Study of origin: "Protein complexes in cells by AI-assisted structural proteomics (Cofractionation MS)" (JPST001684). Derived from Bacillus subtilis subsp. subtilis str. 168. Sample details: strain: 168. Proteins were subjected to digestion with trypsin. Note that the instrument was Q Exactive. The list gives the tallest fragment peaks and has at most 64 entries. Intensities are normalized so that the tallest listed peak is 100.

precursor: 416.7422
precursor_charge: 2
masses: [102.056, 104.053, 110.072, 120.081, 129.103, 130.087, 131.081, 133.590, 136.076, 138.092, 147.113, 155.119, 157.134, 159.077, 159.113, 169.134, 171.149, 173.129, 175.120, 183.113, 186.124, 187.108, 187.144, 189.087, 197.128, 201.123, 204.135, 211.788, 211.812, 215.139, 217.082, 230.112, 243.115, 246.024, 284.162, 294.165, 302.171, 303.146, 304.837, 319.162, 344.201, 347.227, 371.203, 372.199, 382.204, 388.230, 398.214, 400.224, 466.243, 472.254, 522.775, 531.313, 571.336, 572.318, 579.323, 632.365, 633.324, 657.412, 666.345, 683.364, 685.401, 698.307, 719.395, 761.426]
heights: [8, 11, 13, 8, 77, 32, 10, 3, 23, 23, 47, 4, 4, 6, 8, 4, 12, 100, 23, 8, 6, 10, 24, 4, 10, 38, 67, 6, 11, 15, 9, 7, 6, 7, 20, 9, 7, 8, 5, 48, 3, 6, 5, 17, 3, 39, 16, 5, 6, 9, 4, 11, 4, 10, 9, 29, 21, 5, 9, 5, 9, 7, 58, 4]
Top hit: ISTIVN[Deamidated]GK (high)
PTMs: deamidation on N6
Calculated monoisotopic mass: 831.4702 Da
Mass error: -0.4 ppm
Share of listed intensity explained: 59%
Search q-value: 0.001
From protein: tRNA hydroxylation protein P1 (trhP1, O32034)
Location: 8-15
Protein's organism: Bacillus subtilis
Measured neutral mass: 831.470 Da
Fragment ions: y1-H2O (129.10), y1-NH3 (130.09), y1 (147.11), a2 (173.13), b2-H2O (183.11), y2-H2O (186.12), y2-NH3 (187.11), int. TI-CO (187.14), int. ST (189.09), int. TI-H2O (197.13), b2 (201.12), y2 (204.14), int. TI (215.14), b3-H2O (284.16), b3 (302.17), y3 (319.16), y5 (531.31), y6 (632.37), y7 (719.40)